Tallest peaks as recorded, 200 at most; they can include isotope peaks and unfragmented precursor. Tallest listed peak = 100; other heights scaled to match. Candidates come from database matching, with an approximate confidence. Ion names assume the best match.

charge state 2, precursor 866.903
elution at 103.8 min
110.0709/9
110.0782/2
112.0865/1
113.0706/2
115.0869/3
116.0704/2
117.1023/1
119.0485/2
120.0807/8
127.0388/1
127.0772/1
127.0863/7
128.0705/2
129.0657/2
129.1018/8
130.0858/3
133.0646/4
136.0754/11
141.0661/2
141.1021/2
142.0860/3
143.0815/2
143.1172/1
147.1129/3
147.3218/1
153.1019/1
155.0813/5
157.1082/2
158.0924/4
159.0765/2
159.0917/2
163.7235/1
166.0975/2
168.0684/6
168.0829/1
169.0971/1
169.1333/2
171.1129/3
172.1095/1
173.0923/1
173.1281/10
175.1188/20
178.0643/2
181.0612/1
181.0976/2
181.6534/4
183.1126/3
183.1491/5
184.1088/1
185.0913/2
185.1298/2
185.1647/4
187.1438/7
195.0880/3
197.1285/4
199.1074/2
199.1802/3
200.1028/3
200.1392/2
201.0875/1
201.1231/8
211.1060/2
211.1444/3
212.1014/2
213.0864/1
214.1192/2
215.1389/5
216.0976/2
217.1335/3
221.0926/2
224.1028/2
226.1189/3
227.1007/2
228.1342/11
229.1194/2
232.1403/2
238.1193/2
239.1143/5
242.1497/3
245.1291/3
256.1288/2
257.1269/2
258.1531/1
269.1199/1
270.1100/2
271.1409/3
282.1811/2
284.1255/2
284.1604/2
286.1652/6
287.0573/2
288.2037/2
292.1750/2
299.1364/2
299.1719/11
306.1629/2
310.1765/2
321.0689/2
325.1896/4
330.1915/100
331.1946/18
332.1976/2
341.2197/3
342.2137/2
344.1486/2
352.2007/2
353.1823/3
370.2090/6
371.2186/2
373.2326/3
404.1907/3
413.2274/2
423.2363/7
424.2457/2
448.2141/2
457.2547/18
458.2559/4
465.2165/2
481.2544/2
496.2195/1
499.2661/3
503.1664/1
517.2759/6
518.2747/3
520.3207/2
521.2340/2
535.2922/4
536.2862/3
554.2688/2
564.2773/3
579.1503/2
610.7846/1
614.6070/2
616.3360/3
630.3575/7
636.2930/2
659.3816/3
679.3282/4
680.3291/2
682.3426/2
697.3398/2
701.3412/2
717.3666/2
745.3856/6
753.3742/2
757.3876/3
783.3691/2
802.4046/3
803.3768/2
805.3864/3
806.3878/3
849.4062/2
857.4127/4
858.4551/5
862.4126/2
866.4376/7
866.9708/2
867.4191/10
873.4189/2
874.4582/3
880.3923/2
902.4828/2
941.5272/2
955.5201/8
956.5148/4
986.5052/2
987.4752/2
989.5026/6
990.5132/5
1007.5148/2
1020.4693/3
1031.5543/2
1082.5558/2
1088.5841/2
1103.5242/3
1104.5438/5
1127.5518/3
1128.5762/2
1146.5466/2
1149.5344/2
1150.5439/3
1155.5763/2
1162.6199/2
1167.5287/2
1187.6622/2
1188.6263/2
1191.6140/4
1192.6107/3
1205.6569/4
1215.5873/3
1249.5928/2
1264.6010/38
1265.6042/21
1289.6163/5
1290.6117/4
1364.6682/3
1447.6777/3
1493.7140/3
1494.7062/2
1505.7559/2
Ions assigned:
m/z 112.0865: imm(R-NH3)
m/z 127.0863: a_2
m/z 155.0813: b_2
m/z 157.1082: y_1-H2O
m/z 158.0924: y_1-NH3
m/z 175.1188: y_1
m/z 404.1907: y_4
m/z 499.2661: y_5-H2O
m/z 517.2759: y_5
m/z 518.2747: y_5 13C
m/z 630.3575: y_6
m/z 745.3856: y_7
m/z 858.4551: y_8
m/z 989.5026: y_9
m/z 990.5132: y_9 13C
m/z 1104.5438: y_10
m/z 1215.5873: y_11-NH3
m/z 1289.6163: y_12
m/z 1290.6117: y_12 13C
m/z 1447.6777: y_14
ID: GPMGTGQDMLDLLGGDR
Probability: 99%
PTMs: none; Molecular formula: C70H117N21O26S2; Share of listed intensity explained: 13%; Cleavages seen: 11 of 16; From protein: Adenylosuccinate lyase (purB, I6XWA1); Taxon: Mycobacterium tuberculosis; Precursor neutral mass: 1731.791 Da
Likely interfering peptide: VQAAVPFYGVYDFTR (2+, m/z 866.94): b_2 228.1342, b_3 299.1719, b_4 370.2090, y_3 423.2363, y_7 857.4127, y_10 1264.6010

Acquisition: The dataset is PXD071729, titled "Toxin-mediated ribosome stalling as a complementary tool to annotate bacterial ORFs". Sample: Mycobacterium tuberculosis H37Rv. Digestion protease: trypsin. For these measurements the instrument was Orbitrap Eclipse.